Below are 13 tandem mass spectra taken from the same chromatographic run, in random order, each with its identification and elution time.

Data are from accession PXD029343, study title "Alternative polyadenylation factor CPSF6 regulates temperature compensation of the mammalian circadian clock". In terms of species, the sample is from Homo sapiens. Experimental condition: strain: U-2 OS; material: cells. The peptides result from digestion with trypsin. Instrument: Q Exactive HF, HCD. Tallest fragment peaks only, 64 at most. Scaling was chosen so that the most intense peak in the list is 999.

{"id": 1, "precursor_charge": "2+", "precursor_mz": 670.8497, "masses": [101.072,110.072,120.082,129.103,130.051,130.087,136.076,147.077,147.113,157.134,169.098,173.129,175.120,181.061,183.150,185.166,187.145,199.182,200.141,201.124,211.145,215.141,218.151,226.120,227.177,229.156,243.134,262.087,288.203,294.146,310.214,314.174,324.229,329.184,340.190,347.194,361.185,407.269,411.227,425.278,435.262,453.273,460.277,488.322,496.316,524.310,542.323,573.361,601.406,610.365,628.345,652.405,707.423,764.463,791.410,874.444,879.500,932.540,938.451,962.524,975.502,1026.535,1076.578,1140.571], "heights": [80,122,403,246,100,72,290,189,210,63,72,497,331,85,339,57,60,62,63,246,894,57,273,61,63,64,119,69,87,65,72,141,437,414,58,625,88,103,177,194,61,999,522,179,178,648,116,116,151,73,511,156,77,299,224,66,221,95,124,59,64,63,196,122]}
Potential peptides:
#1 TVNM[+15.9949]DYLSLLR (very high)
Labelled peaks: 136.076: imm. Y, 173.129: a2, 175.120: y1, 201.124: b2, 288.203: y2, 488.322: y4, 601.406: y5, 764.463: y6, 879.500: y7, 1026.535: y8, 1076.578: y9-CH4SO, 1140.571: y9
tR = 78.2 min

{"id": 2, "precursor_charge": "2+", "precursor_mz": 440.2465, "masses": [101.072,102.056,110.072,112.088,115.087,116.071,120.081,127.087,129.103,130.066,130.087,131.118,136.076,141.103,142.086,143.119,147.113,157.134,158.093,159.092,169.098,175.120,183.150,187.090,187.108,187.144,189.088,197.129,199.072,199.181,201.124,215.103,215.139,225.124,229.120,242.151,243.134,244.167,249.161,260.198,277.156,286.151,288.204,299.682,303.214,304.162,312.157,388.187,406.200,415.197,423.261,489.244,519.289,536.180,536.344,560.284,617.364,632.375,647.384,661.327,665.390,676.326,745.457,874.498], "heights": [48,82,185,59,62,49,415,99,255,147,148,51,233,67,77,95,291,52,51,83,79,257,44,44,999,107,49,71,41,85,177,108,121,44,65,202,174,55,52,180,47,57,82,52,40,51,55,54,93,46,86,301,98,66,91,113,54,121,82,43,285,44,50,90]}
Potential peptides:
#1 DVELYLK (very high)
Labelled peaks: 102.056: imm. E, 129.103: y1-H2O, 130.087: y1-NH3, 136.076: imm. Y, 147.113: y1, 187.108: a2, 215.103: b2, 260.198: y2, 388.187: int. ELY-H2O, 406.200: int. ELY, 423.261: y3, 536.344: y4, 647.384: y5-H2O, 665.390: y5
tR = 55.4 min

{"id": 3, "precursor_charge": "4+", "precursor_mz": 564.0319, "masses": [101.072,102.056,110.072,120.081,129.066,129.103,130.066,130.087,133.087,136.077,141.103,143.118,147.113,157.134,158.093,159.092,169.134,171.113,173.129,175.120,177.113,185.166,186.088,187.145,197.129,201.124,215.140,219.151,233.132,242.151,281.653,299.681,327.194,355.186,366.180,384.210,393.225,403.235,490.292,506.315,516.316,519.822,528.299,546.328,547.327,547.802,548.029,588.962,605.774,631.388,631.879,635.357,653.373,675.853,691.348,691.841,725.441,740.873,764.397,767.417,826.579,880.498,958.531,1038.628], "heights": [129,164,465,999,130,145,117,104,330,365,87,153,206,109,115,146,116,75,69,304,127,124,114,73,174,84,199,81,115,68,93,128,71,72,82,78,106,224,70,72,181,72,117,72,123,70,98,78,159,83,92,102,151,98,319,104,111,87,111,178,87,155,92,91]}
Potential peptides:
#1 M[+15.9949]LEVHFVGDDDVLNHILDR (very high)
Labelled peaks: 102.056: imm. E, 110.072: imm. H, 120.081: imm. F, 158.093: y1-NH3, 175.120: y1, 197.129: b2-CH4SO, 233.132: a2, 327.194: y5++, 366.180: int. EVH, 384.210: y6++, 403.235: y3, 490.292: y8++, 516.316: y4, 547.802: y9++, 548.029: precursor-CH4SO++++, 588.962: y15+++, 635.357: y5-H2O, 653.373: y5, 691.348: y12++, 740.873: y13++, 767.417: y6, 880.498: y7
tR = 90.7 min

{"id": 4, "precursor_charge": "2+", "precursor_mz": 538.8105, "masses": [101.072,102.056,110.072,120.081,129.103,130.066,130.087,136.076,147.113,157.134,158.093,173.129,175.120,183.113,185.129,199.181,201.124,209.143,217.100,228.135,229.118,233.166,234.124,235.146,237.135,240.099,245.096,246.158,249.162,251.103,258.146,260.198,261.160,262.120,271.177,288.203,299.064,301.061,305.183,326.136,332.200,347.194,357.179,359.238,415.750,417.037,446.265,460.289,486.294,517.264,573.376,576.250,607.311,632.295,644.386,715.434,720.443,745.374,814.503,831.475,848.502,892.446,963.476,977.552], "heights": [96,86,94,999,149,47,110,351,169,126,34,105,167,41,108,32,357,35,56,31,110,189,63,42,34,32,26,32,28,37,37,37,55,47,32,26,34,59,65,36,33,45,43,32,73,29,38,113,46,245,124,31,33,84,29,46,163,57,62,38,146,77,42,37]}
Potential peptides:
#1 VEQFLTIAR (very high)
Labelled peaks: 101.072: imm. Q, 102.056: imm. E, 120.081: imm. F, 158.093: y1-NH3, 175.120: y1, 201.124: a2, 229.118: b2, 233.166: int. FL-CO, 246.158: y2, 261.160: int. FL, 357.179: b3, 359.238: y3, 415.750: y7-H2O++, 460.289: y4, 573.376: y5, 720.443: y6, 831.475: b7, 848.502: y7, 977.552: y8
Likely interfering peptide: LAFLDPDTGK/2 at m/z 538.79, with 147.113: y1, 185.129: b2, 305.183: y3, 332.200: b3, 517.264: y5, 632.295: y6, 745.374: y7, 892.446: y8, 963.476: y9
tR = 59.5 min

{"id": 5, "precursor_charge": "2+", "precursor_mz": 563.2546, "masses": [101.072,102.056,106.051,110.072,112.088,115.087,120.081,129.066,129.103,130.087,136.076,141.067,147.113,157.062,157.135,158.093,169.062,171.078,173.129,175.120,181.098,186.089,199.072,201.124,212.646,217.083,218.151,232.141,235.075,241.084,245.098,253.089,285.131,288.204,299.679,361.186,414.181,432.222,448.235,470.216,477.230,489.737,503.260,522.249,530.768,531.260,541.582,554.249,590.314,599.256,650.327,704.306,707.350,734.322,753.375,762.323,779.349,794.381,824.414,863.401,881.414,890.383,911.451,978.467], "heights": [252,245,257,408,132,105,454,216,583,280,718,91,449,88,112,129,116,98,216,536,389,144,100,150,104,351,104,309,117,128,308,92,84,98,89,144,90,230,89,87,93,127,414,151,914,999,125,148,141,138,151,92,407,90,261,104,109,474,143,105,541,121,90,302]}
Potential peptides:
#1 M[+15.9949]PSSGFAAEGR (very high)
Labelled peaks: 102.056: imm. E, 112.088: imm. R-NH3, 120.081: imm. F, 158.093: y1-NH3, 175.120: y1, 181.098: b2-CH4SO, 232.141: y2, 245.098: b2, 361.186: y3, 432.222: y4, 489.737: y10++, 503.260: y5, 531.260: precursor-CH4SO++, 554.249: precursor-H2O++, 650.327: y6, 707.350: y7, 794.381: y8, 863.401: y9-H2O, 881.414: y9, 978.467: y10
tR = 19.7 min

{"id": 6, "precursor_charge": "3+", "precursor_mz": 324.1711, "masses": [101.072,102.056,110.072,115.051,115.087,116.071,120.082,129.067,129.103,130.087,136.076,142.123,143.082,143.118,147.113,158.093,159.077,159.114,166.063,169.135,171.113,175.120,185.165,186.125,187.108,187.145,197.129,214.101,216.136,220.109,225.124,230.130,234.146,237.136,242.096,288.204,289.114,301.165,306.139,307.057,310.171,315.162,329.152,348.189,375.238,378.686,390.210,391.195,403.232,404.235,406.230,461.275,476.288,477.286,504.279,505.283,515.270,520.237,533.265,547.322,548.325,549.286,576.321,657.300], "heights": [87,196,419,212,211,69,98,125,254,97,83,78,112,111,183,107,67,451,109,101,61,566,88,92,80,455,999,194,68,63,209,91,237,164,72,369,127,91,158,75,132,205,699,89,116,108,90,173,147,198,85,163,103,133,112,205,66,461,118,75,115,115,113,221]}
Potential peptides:
#1 TIVHESER (very high)
Labelled peaks: 102.056: imm. E, 110.072: imm. H, 158.093: y1-NH3, 175.120: y1, 187.145: a2, 197.129: b2-H2O, 329.152: y5++, 378.686: y6++, 391.195: y3, 520.237: y4, 657.300: y5
tR = 7.2 min

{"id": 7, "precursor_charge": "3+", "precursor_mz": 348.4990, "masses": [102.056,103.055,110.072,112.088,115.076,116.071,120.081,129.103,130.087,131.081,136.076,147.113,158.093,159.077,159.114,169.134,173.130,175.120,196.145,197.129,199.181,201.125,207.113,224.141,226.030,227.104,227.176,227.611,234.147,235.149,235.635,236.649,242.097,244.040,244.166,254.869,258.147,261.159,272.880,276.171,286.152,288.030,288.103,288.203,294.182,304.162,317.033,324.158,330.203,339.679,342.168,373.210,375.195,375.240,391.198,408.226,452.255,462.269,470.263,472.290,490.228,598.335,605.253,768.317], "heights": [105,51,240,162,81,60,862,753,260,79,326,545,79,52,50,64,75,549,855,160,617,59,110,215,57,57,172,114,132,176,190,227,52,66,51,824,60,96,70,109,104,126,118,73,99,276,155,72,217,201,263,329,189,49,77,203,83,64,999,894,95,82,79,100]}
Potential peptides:
#1 FKYDDAER (very high)
Labelled peaks: 102.056: imm. E, 112.088: imm. R-NH3, 120.081: imm. F, 136.076: imm. Y, 158.093: y1-NH3, 175.120: y1, 276.171: b2, 286.152: y2-H2O, 304.162: y2, 375.195: y3, 490.228: y4, 605.253: y5, 768.317: y6
tR = 17.8 min

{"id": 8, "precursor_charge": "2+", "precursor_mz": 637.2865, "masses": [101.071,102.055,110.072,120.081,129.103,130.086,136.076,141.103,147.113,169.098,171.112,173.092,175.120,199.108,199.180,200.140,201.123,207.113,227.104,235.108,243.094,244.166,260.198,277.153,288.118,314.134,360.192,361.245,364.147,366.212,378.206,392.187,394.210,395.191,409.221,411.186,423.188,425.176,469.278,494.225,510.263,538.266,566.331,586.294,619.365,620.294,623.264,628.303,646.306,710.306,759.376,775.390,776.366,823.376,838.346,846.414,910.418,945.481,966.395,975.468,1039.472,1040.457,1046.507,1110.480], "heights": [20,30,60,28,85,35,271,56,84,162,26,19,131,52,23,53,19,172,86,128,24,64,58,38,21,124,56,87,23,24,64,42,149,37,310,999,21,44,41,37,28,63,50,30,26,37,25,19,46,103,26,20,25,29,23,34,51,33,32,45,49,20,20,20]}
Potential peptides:
#1 YAESLSEAM[+15.9949]EK (very high)
Labelled peaks: 102.055: imm. E, 129.103: y1-H2O, 130.086: y1-NH3, 136.076: imm. Y, 147.113: y1, 207.113: a2, 235.108: b2, 288.118: int. AES, 364.147: b3, 423.188: y3, 494.225: y4, 623.264: y5, 710.306: y6, 823.376: y7, 846.414: y8-CH4SO, 910.418: y8, 1039.472: y9, 1110.480: y10
tR = 27.3 min

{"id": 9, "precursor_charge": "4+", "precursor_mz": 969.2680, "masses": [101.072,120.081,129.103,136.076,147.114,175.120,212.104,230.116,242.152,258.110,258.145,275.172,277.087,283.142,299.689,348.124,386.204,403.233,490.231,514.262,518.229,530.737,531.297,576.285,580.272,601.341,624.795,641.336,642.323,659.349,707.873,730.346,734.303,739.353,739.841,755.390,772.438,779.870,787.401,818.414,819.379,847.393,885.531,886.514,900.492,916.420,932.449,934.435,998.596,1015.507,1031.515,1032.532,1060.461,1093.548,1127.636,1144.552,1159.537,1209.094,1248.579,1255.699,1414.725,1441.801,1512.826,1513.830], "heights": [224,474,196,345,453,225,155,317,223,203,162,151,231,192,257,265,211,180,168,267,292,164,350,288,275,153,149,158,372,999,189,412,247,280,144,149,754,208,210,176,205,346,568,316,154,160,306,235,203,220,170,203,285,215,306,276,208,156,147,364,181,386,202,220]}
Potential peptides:
#1 M[+15.9949]EAGLSELSGSVAQTVTQLQTTLASVQELLIQQQQK (very high)
Labelled peaks: 101.072: imm. Q, 129.103: y1-H2O, 147.114: y1, 212.104: int. QT-H2O, 230.116: int. QT, 242.152: int. QL, 258.110: int. QE, 258.145: y2-NH3, 275.172: y2, 277.087: b2, 348.124: b3, 386.204: y3-NH3, 403.233: y3, 490.231: a5, 514.262: y4-NH3, 518.229: b5, 531.297: y4, 642.323: y5-NH3, 659.349: y5, 734.303: b7, 755.390: y6-NH3, 772.438: y6, 847.393: b8, 885.531: y7, 916.420: b9-H2O, 934.435: b9, 998.596: y8, 1060.461: b11-H2O, 1127.636: y9, 1159.537: b12-H2O, 1248.579: b13, 1255.699: y10, 1441.801: y12, 1512.826: y13, 1513.830: y13 iso1
tR = 104.4 min

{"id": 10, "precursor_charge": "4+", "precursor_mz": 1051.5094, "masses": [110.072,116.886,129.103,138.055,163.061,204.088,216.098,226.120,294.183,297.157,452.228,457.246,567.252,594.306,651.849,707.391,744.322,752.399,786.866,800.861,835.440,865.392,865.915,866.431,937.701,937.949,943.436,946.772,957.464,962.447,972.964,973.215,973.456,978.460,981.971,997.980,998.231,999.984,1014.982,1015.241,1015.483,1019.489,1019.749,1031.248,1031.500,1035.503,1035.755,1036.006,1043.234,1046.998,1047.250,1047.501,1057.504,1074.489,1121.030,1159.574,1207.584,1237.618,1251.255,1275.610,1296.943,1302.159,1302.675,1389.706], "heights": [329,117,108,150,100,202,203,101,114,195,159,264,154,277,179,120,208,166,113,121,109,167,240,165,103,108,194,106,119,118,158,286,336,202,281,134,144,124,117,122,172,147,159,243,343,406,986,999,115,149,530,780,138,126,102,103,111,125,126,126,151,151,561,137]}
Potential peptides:
#1 NTVHDQEHIM[+15.9949]EHLEGVINKPEAEM[+15.9949]SPQELQLHYFK (very high)
Labelled peaks: 110.072: imm. H, 129.103: y1-H2O, 216.098: b2, 226.120: int. PQ, 294.183: y2, 297.157: b3-H2O, 452.228: b4, 457.246: y3, 567.252: b5, 594.306: y4, 651.849: y10++, 707.391: y5, 744.322: b12++, 800.861: b13++, 835.440: y6, 865.392: b14++, 943.436: b16++, 972.964: y16-H2O++, 973.456: y16-NH3++, 981.971: y16++, 999.984: b17++, 1035.503: precursor-CH4SO++++, 1035.755: precursor-CH4SO++++ iso1, 1036.006: precursor-CH4SO++++ iso2, 1046.998: precursor-H2O++++, 1047.250: precursor-NH3++++, 1047.501: precursor-NH3++++ iso1, 1074.489: b9, 1121.030: b19++, 1159.574: y19++, 1237.618: y21++, 1251.255: y31+++, 1296.943: y32+++, 1302.159: y22++, 1302.675: y10, 1389.706: y11
tR = 65.3 min

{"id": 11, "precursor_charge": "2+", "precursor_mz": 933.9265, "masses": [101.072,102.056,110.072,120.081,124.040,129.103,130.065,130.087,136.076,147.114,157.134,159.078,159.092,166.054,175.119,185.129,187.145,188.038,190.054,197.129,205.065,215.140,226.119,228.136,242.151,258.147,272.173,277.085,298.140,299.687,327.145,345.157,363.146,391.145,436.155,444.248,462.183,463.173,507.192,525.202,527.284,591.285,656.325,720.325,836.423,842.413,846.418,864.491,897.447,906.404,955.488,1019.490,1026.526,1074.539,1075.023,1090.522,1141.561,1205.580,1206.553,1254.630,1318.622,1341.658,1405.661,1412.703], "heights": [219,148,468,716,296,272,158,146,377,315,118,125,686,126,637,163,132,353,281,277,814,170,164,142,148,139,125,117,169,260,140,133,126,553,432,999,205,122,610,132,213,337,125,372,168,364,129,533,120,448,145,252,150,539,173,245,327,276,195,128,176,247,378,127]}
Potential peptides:
#1 GM[+15.9949]WASLDALWEM[+15.9949]PAEK (very high)
Labelled peaks: 102.056: imm. E, 129.103: y1-H2O, 130.087: y1-NH3, 147.114: y1, 159.092: imm. W, 205.065: b2, 258.147: y2-H2O, 298.140: int. PAE, 327.145: b3-CH4SO, 345.157: int. WAS, 363.146: a3, 391.145: b3, 444.248: y4, 462.183: b4, 527.284: y5-CH4SO, 591.285: y5, 656.325: y6-CH4SO, 720.325: y6, 842.413: y7-CH4SO, 897.447: b9-CH4SO, 906.404: y7, 955.488: y8-CH4SO, 1019.490: y8, 1026.526: y9-CH4SO, 1090.522: y9, 1141.561: y10-CH4SO, 1318.622: y11, 1405.661: y12, 1412.703: y13-CH4SO
tR = 92.1 min

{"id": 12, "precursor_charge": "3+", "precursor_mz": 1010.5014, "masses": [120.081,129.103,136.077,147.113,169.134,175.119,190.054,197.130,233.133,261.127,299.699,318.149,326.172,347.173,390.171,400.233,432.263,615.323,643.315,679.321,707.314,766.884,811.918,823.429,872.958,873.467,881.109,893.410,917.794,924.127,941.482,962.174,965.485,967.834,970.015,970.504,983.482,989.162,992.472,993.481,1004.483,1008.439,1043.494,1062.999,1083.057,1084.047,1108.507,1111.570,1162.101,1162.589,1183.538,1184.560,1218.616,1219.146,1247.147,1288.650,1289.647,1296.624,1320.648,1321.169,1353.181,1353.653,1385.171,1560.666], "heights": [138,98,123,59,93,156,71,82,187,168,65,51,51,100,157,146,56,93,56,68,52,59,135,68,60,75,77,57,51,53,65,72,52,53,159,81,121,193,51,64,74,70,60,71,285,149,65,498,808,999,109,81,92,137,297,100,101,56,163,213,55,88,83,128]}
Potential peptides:
#1 M[+15.9949]LEM[+15.9949]GITGPEGHVLSRPEELEAEAVFR (very high)
Labelled peaks: 120.081: imm. F, 175.119: y1, 197.130: b2-CH4SO, 233.133: a2, 261.127: b2, 318.149: int. M[+15.9949]GI, 326.172: b3-CH4SO, 390.171: b3, 643.315: b6-CH4SO, 679.321: a6, 707.314: b6, 766.884: y13++, 823.429: y14++, 872.958: y15++, 873.467: y15++ iso1, 941.482: y16++, 970.015: y17++, 989.162: precursor-CH4SO+++, 1004.483: precursor-H2O+++, 1083.057: y19++, 1111.570: y20++, 1162.101: y21++, 1218.616: y22++, 1247.147: y23++, 1289.647: y11, 1296.624: b24-NH3++, 1320.648: y24++, 1353.181: y25-CH4SO++, 1385.171: y25++
Likely interfering peptide: AAFGISDSYVDGSSFDPQR/2 at m/z 1009.97, with 347.173: b4, 400.233: y3, 893.410: y8, 1008.439: y9, 1183.538: b12
tR = 75.4 min

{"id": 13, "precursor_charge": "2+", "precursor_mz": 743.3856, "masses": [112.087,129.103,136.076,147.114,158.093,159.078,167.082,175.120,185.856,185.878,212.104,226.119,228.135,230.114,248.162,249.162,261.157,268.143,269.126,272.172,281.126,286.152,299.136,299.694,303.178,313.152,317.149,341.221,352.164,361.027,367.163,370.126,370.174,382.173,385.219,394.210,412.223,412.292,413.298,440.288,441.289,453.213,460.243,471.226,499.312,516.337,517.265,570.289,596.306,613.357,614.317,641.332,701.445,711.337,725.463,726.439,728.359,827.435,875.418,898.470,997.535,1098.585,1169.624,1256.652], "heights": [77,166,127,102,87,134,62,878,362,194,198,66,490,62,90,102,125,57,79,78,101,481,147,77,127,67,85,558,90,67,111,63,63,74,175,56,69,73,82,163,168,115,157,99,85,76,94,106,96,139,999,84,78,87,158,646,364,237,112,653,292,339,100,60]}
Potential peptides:
#1 ASASATVAVNPGPDTK (very high)
Labelled peaks: 129.103: y1-H2O, 147.114: y1, 159.078: b2, 212.104: b3-H2O, 230.114: b3, 248.162: y2, 269.126: int. NPG, 299.136: b4-H2O, 317.149: b4, 367.163: int. PGPD, 370.174: b5-H2O, 460.243: y4, 471.226: b6-H2O, 517.265: y5, 570.289: b7-H2O, 596.306: y6-H2O, 614.317: y6, 641.332: b8-H2O, 711.337: y7-NH3, 728.359: y7, 827.435: y8, 898.470: y9, 997.535: y10, 1098.585: y11, 1169.624: y12, 1256.652: y13
tR = 28.7 min